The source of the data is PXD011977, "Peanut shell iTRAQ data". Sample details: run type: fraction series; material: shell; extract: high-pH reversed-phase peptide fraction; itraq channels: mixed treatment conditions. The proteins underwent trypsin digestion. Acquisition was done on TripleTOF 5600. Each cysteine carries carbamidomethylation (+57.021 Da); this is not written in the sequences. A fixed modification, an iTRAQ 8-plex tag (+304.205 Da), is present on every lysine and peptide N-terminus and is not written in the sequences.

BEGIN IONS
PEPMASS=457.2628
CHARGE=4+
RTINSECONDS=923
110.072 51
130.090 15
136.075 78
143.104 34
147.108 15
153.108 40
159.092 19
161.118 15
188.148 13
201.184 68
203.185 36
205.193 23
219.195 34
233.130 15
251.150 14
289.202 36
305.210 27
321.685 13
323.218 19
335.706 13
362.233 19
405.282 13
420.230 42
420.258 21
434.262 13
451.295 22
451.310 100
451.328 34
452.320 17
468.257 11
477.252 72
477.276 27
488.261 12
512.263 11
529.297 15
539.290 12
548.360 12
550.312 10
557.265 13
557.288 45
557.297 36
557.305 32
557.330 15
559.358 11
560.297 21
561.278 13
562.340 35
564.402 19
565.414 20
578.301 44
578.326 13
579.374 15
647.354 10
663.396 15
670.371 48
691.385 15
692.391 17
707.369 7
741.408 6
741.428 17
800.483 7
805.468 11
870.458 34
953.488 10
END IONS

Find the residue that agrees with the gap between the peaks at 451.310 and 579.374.
A gap of 128.064 fits glutamine (Q), residue mass 128.059.

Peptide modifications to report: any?
No modification to report.

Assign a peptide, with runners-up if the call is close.
#1 DHLAETLYQK (very high, 99%)

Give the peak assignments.
110.072 -> imm. H, 136.075 -> imm. Y, 305.210 -> whole tag, 335.706 -> b3²⁺, 420.230 -> b1, 451.310 -> y1, 452.320 -> y1 M+1, 477.252 -> b6-H2O²⁺, 529.297 -> a2, 539.290 -> b2-H2O, 557.297 -> b2, 562.340 -> y2-NH3, 579.374 -> y2, 670.371 -> b3, 741.428 -> b4, 870.458 -> b5, 953.488 -> b6-H2O

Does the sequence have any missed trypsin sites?
None present.